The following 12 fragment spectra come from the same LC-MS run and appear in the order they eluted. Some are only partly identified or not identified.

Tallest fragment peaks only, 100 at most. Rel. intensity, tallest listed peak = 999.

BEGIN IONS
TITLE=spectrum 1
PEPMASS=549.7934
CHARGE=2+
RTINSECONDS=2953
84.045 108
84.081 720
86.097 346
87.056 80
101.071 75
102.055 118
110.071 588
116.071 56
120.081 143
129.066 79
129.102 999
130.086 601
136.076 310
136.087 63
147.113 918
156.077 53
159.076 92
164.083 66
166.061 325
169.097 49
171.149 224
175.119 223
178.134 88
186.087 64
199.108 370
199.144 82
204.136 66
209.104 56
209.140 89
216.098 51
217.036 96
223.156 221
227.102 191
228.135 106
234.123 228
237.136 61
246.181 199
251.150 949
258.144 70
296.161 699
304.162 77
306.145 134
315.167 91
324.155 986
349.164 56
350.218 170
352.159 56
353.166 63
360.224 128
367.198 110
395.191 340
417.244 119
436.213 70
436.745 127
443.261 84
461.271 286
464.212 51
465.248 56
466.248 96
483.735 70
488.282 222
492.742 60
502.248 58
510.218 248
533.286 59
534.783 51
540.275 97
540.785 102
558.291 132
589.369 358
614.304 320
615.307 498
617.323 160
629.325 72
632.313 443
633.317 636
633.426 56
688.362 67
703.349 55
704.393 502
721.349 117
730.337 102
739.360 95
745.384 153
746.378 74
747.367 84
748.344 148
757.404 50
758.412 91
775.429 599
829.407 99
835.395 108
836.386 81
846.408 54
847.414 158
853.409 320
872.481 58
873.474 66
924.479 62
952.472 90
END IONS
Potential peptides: {"GVPLS[+27.9949]EAGNVK": 0.75, "[+27.9949]-GVPLSEAGNVK": 0.10}
Ions assigned (first sequence):
* 84.045 = immonium E-18
* 84.081 = immonium K-17
* 86.097 = immonium L/I
* 87.056 = immonium N
* 102.055 = immonium E
* 129.102 = a2
* 130.086 = y1-17
* 147.113 = y1
* 246.181 = y2
* 360.224 = y3
* 417.244 = y4
* 488.282 = y5
* 540.785 = parent-18^2+
* 617.323 = y6
* 721.349 = b8-18
* 739.360 = b8
* 835.395 = b9-18
* 836.386 = b9-17
* 853.409 = b9
* 924.479 = y9-18
* 952.472 = b10

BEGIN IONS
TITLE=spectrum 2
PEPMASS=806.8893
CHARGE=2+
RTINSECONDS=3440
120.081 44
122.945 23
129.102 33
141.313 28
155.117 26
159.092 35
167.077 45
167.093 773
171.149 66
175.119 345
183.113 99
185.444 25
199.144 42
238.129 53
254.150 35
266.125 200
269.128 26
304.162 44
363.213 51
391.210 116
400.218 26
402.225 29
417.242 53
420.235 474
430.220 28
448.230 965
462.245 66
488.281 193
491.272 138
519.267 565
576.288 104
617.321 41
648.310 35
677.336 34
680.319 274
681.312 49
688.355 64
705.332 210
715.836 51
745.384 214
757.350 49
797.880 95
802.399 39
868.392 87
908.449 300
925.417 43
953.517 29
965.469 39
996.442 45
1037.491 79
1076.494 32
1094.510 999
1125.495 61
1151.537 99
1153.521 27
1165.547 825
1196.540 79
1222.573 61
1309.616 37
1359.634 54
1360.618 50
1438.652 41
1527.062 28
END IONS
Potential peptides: unidentified

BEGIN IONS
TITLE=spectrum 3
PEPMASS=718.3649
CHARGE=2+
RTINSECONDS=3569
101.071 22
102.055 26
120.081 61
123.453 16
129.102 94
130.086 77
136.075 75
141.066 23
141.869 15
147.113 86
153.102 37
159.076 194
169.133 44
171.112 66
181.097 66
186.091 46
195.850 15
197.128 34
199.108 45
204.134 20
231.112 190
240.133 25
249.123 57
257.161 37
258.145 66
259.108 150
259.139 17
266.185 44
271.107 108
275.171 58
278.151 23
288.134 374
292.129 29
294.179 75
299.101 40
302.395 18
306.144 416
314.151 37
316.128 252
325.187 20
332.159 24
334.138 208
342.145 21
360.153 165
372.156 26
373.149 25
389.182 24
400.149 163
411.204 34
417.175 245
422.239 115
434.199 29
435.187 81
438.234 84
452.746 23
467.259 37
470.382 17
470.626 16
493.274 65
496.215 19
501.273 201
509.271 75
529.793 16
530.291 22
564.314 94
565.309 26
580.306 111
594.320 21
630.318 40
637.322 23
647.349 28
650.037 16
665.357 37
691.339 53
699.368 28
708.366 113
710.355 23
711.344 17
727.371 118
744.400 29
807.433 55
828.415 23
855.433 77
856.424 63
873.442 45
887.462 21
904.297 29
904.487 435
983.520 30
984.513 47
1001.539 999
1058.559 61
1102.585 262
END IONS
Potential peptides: {"E[+57.0215]FTPPVQAAYQK": 0.40, "[+57.0215]-EFTPPVQAAYQK": 0.30}
Ions assigned (first sequence):
* 101.071 = immonium Q
* 120.081 = immonium F
* 129.102 = y1-18
* 130.086 = y1-17
* 136.075 = immonium Y
* 147.113 = y1
* 159.076 = a1
* 169.133 = internal-PV-28
* 171.112 = internal-TP-28
* 181.097 = internal-TP-18
* 197.128 = internal-PV
* 199.108 = internal-TP
* 231.112 = internal-FT-18
* 249.123 = internal-FT
* 257.161 = y2-18
* 258.145 = y2-17
* 275.171 = y2
* 292.129 = internal-YQ
* 294.179 = internal-PPV
* 306.144 = a2
* 316.128 = b2-18
* 325.187 = internal-PVQ
* 334.138 = b2
* 417.175 = b3-18
* 422.239 = internal-PPVQ
* 434.199 = internal-QAAY
* 435.187 = b3
* 438.234 = y3
* 452.746 = y8^2+
* 467.259 = internal-PVQAA
* 493.274 = internal-PPVQA
* 501.273 = y9^2+
* 509.271 = y4
* 564.314 = internal-PPVQAA
* 580.306 = y5
* 691.339 = y6-17
* 708.366 = y6
* 710.355 = b6-18
* 807.433 = y7
* 856.424 = b7
* 887.462 = y8-17
* 904.487 = y8
* 984.513 = y9-17
* 1001.539 = y9
* 1102.585 = y10

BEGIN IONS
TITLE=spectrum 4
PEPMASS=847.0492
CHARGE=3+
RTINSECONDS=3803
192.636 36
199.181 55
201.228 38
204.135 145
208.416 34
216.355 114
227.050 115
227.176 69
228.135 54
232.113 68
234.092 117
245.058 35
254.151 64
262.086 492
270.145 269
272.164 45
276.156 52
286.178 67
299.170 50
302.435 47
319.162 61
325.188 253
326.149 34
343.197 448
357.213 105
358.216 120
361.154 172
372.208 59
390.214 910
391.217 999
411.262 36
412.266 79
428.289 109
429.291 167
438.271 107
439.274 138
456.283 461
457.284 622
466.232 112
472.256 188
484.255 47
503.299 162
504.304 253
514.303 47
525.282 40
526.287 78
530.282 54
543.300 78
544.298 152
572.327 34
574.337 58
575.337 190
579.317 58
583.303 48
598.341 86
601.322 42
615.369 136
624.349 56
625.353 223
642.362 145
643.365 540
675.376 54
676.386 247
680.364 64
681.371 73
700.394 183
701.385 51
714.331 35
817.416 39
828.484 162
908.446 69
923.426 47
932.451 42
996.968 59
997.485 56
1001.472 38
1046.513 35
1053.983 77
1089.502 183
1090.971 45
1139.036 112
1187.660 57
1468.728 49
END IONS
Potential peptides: {"TC[+57.0215]VADESAENC[+57.0215]DK[+42.0470]SLHTLFGDK": 0.35}
Ions assigned:
* 234.092 = a2
* 262.086 = b2
* 319.162 = y3
* 361.154 = b3
* 466.232 = y4
* 579.317 = y5
* 680.364 = y6
* 817.416 = y7
* 932.451 = y16^2+
* 996.968 = y17^2+

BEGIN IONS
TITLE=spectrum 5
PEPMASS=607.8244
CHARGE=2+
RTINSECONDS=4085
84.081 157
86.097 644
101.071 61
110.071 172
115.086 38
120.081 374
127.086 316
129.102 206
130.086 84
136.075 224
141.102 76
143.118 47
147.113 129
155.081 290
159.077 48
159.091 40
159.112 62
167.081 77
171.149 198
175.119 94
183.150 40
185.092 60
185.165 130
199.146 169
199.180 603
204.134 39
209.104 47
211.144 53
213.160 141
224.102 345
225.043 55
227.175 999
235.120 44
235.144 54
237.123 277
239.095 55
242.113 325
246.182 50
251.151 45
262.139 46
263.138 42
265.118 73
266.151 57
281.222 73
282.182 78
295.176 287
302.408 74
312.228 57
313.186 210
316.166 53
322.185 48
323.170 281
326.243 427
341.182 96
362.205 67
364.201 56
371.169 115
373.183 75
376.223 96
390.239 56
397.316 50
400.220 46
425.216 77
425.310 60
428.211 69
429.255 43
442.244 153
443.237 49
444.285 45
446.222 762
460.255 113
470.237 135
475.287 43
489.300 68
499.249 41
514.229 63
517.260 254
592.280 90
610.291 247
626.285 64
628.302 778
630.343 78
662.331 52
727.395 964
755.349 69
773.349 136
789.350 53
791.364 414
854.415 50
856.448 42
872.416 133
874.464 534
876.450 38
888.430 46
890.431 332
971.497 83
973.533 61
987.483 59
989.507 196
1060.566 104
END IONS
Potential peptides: {"GPSVFPLAPSS[+27.9949]K": 0.80, "GPSVFPLAPS[+27.9949]SK": 0.05}
Ions assigned (first sequence):
* 84.081 = immonium K-17
* 86.097 = immonium L/I
* 120.081 = immonium F
* 127.086 = a2
* 129.102 = y1-18
* 130.086 = y1-17
* 147.113 = y1
* 155.081 = b2
* 224.102 = b3-18
* 242.113 = b3
* 262.139 = y2
* 282.182 = internal-PLA
* 313.186 = a4
* 323.170 = b4-18
* 341.182 = b4
* 364.201 = y7^2+
* 428.211 = y4-18
* 446.222 = y4
* 470.237 = b5-18
* 499.249 = y5-18
* 517.260 = y5
* 630.343 = y6
* 727.395 = y7
* 856.448 = y8-18
* 874.464 = y8
* 973.533 = y9
* 1060.566 = y10

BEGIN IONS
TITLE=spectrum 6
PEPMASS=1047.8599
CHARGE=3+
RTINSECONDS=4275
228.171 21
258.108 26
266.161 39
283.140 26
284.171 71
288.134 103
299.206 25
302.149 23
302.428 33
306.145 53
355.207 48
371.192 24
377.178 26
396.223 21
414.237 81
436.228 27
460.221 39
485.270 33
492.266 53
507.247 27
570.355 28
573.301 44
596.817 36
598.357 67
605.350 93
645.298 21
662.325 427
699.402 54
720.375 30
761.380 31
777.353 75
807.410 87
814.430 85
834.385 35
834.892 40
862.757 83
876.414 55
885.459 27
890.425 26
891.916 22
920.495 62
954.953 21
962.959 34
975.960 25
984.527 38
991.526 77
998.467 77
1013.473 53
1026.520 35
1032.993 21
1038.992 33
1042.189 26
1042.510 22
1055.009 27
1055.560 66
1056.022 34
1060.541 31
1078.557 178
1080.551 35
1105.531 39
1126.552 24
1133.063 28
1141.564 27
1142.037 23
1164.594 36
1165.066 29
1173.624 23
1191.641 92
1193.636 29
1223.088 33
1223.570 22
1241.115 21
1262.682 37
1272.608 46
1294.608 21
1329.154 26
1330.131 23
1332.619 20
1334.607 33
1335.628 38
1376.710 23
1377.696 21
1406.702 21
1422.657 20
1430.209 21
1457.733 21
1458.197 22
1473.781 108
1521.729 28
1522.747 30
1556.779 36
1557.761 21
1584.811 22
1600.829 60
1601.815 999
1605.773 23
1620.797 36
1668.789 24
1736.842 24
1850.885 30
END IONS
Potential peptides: {"KVADALTN[+0.9840]AVAHVDDM[+15.9949]PNALSALSDLHAHK": 0.98}
Ions assigned:
* 228.171 = b2
* 258.108 = internal-ADA
* 266.161 = y2-18
* 283.140 = internal-PNA
* 284.171 = y2
* 299.206 = b3
* 355.207 = y3
* 371.192 = internal-ADAL
* 396.223 = b4-18
* 414.237 = b4
* 485.270 = b5
* 492.266 = y4
* 570.355 = a6
* 596.817 = b12^2+
* 598.357 = b6
* 605.350 = y5
* 699.402 = b7
* 720.375 = y6
* 761.380 = b15^2+
* 807.410 = y7
* 814.430 = b8
* 834.892 = b16^2+
* 885.459 = b9
* 920.495 = y8
* 975.960 = b19^2+
* 984.527 = b10
* 991.526 = y9
* 1026.520 = parent-64^3+
* 1042.189 = parent-17^3+
* 1055.560 = b11
* 1060.541 = y10-18
* 1078.557 = y10
* 1173.624 = y11-18
* 1191.641 = y11
* 1262.682 = y12
* 1272.608 = y24^2+
* 1329.154 = y25^2+
* 1376.710 = y13
* 1406.702 = b14
* 1473.781 = y14
* 1521.729 = b15
* 1620.797 = y15
* 1668.789 = b16
* 1850.885 = y17

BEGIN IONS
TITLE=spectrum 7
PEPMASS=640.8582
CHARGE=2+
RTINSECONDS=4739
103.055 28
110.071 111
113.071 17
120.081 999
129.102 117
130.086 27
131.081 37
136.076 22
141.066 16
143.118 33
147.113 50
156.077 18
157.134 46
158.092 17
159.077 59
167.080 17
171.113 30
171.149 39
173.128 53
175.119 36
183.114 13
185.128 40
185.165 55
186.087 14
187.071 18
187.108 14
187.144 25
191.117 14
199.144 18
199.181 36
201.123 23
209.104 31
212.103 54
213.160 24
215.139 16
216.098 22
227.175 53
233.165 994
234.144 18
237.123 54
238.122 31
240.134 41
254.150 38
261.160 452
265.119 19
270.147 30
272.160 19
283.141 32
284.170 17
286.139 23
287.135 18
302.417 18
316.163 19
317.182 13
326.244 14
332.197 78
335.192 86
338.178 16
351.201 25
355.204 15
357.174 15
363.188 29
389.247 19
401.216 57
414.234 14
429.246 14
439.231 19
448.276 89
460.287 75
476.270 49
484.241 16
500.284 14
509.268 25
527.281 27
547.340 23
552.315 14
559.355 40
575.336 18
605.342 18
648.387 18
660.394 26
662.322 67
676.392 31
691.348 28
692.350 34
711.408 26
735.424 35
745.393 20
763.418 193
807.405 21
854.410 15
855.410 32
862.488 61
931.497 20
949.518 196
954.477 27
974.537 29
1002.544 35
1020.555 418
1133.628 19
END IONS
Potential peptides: {"FLASVS[+27.9949]TVLTSK": 0.55, "FLASVST[+27.9949]VLTSK": 0.35}
Ions assigned (first sequence):
* 120.081 = immonium F
* 129.102 = y1-18
* 130.086 = y1-17
* 131.081 = internal-AS-28
* 141.066 = internal-AS-18
* 147.113 = y1
* 157.134 = internal-LA-28
* 159.077 = internal-AS
* 173.128 = internal-TV-28
* 183.114 = internal-TV-18
* 185.128 = internal-LA
* 185.165 = internal-VL-28
* 187.108 = internal-SV
* 187.144 = internal-LT-28
* 201.123 = internal-TV
* 213.160 = internal-VL
* 215.139 = internal-LT
* 233.165 = a2
* 234.144 = y2
* 254.150 = internal-LAS-18
* 261.160 = b2
* 272.160 = internal-LAS
* 317.182 = y3-18
* 332.197 = b3
* 335.192 = y3
* 401.216 = b4-18
* 448.276 = y4
* 500.284 = b5-18
* 547.340 = y5
* 648.387 = y6
* 763.418 = y7
* 862.488 = y8
* 949.518 = y9
* 1002.544 = y10-18
* 1020.555 = y10
* 1133.628 = y11

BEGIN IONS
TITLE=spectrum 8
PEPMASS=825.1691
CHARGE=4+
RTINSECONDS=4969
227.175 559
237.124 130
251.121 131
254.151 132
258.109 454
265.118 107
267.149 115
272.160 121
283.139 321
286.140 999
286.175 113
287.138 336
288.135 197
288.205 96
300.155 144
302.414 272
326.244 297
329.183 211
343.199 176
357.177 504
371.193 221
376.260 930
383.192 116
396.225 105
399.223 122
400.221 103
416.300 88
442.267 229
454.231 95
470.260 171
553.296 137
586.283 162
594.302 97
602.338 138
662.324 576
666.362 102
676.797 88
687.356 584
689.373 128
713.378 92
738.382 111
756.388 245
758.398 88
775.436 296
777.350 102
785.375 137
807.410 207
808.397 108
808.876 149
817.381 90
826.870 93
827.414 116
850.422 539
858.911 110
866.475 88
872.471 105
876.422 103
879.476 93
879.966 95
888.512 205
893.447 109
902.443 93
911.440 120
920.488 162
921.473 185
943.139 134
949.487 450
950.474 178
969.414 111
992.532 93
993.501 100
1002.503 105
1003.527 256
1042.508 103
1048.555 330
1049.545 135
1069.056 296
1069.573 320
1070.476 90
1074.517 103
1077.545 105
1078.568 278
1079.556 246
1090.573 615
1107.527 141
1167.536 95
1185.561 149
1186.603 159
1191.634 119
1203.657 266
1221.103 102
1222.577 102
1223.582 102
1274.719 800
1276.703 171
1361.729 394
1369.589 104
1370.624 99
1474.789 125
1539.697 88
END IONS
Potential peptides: {"VADALTNAVAHVDDM[+15.9949]PNALSALSDLH[+15.9949]AHKLR": 0.15, "VADALTNAVAHVDDM[+15.9949]PNALSALSDLHAH[+15.9949]KLR": 0.15}
Ions assigned (first sequence):
* 286.140 = b3
* 288.205 = y2
* 329.183 = a4
* 357.177 = b4
* 416.300 = y3
* 442.267 = a5
* 470.260 = b5
* 553.296 = b6-18
* 738.382 = b8-18
* 756.388 = b8
* 911.440 = b18^2+
* 1002.503 = y18-17^2+
* 1186.603 = y21^2+
* 1276.703 = y11
* 1539.697 = b15

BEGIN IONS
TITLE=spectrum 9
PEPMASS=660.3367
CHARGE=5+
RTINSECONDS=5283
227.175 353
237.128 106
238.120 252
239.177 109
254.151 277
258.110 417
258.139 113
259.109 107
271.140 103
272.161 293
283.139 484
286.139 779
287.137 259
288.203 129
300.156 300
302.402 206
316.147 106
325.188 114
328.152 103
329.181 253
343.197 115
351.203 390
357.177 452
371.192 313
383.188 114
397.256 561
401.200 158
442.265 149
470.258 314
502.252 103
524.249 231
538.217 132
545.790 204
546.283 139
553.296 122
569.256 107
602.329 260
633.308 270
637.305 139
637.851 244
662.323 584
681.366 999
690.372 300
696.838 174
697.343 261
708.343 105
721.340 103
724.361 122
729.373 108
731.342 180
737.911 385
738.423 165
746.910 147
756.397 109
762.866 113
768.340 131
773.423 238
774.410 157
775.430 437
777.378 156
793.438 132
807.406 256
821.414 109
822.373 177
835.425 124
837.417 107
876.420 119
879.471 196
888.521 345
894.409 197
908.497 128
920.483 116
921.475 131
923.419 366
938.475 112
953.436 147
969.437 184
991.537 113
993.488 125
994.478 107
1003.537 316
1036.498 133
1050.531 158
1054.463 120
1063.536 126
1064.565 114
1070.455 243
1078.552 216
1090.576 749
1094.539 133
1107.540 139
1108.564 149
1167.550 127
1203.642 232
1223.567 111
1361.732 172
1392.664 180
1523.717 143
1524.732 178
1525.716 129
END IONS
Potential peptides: no confident match

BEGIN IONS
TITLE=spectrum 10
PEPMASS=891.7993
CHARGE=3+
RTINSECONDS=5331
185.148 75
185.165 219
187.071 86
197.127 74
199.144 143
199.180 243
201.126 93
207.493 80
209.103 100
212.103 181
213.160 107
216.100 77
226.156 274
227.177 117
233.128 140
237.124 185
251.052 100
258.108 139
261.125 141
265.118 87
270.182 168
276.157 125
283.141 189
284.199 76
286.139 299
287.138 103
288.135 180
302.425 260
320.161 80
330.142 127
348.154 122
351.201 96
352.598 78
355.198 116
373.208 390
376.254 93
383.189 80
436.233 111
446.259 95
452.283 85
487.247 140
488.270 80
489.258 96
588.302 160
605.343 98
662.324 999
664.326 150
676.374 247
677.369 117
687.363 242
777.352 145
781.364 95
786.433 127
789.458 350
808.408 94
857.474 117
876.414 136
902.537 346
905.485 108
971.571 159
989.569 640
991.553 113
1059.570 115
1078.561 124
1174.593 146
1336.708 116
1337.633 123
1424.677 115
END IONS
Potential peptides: {"RYTIAALLSPYSYS[+27.9949]TTAVVTNPKE": 0.80, "RYTIAALLSPYSYST[+27.9949]TAVVTNPKE": 0.05, "RYTIAALLSPYSYSTT[+27.9949]AVVTNPKE": 0.05}
Ions assigned (first sequence):
* 270.182 = internal-AVV
* 276.157 = y2
* 286.139 = y5-17^2+
* 330.142 = internal-SPY-18
* 348.154 = internal-SPY
* 355.198 = y3-18
* 373.208 = y3
* 487.247 = y4
* 588.302 = y5
* 605.343 = b5
* 676.374 = b6
* 687.363 = y6
* 786.433 = y7
* 789.458 = b7
* 857.474 = y8
* 902.537 = b8
* 971.571 = b9-18
* 989.569 = b9
* 1059.570 = y10
* 1174.593 = y11
* 1336.708 = b12
* 1337.633 = y12
* 1424.677 = y13

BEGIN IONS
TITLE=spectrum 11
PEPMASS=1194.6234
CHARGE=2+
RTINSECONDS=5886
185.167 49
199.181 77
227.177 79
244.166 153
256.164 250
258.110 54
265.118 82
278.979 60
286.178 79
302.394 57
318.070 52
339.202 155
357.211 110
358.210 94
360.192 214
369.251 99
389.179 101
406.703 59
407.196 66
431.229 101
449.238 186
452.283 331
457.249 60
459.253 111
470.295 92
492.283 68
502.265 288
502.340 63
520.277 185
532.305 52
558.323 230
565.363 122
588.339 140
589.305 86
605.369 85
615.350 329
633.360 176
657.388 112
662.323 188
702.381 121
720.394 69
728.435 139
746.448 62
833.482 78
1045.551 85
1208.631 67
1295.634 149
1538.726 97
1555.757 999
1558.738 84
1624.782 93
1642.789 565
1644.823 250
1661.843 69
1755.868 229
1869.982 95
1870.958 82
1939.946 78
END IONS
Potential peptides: {"YTIAALLSPYSYS[+27.9949]TTAVVTNPK": 0.35, "YTIAALLSPYSYST[+27.9949]TAVVTNPK": 0.25, "YTIAALLSPYSYSTT[+27.9949]AVVTNPK": 0.25}
Ions assigned (first sequence):
* 199.181 = internal-LL-28
* 227.177 = internal-LL
* 244.166 = y2
* 256.164 = internal-IAA
* 265.118 = b2
* 286.178 = internal-TIA
* 357.211 = internal-TIAA
* 358.210 = y3
* 360.192 = b3-18
* 369.251 = internal-IAAL
* 431.229 = b4-18
* 449.238 = b4
* 459.253 = y4
* 492.283 = a5
* 502.265 = b5-18
* 520.277 = b5
* 558.323 = y5
* 605.369 = a6
* 615.350 = b6-18
* 633.360 = b6
* 657.388 = y6
* 728.435 = y7
* 746.448 = b7
* 833.482 = b8
* 1045.551 = y10
* 1208.631 = y11
* 1295.634 = y12
* 1538.726 = y14-17
* 1555.757 = y14
* 1624.782 = y15-18
* 1642.789 = y15
* 1755.868 = y16

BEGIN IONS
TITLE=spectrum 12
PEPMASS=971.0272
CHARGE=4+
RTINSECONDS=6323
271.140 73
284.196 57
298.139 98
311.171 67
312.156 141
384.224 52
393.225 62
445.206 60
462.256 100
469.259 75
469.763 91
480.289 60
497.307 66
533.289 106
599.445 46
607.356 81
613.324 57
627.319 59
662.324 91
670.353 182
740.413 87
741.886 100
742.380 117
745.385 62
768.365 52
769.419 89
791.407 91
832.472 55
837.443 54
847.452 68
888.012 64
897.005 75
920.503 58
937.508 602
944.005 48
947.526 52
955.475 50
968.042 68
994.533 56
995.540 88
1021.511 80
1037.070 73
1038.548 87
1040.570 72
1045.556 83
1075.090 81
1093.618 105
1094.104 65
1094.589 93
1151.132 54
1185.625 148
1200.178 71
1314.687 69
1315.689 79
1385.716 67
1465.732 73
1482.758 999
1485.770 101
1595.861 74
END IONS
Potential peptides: {"VDPVNFKLLSH[+57.0215]C[+57.0215]LLVTLAAHLPAEFTPAVHASLDK": 0.40, "VDPVNFK[+57.0215]LLSHC[+57.0215]LLVTLAAHLPAEFTPAVHASLDK": 0.30}
Ions assigned (first sequence):
* 298.139 = internal-PAE
* 311.171 = internal-PVN
* 312.156 = b3
* 393.225 = internal-LAAH
* 445.206 = internal-PAEF
* 462.256 = y4
* 469.259 = y9^2+
* 533.289 = y5
* 670.353 = y6
* 741.886 = y14^2+
* 769.419 = y7
* 847.452 = b14^2+
* 897.005 = b15^2+
* 937.508 = y9
* 947.526 = b16^2+
* 994.533 = y19^2+
* 995.540 = b17-17^2+
* 1021.511 = y10-17
* 1038.548 = y10
* 1075.090 = b19^2+
* 1094.589 = y21^2+
* 1151.132 = y22^2+
* 1185.625 = y11
* 1200.178 = b21^2+
* 1314.687 = y12
* 1315.689 = y12 iso1
* 1385.716 = y13
* 1465.732 = y14-17
* 1482.758 = y14
* 1595.861 = y15

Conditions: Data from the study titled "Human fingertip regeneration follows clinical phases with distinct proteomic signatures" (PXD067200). Derived from Homo sapiens. Human fingertip amputations were treated with a silicone finger cap with a reservoir from which wound fluid was collected at regular intervals during regeneration. Wound fluid proteomes were profiled by gel-based LC-MS/MS to characterize four clinically defined regeneration phases (coagulation, hypergranulation, proliferation, epithelialization). Each wound fluid sample was separated on a gel and cut into several regions that were measured separately. Sample conditions: material: wound fluid; clinical group: fingertip amputation wound; treatment: silicone finger cap. Peptides were produced with trypsin as the protease. The instrument in this experiment was Q Exactive HF.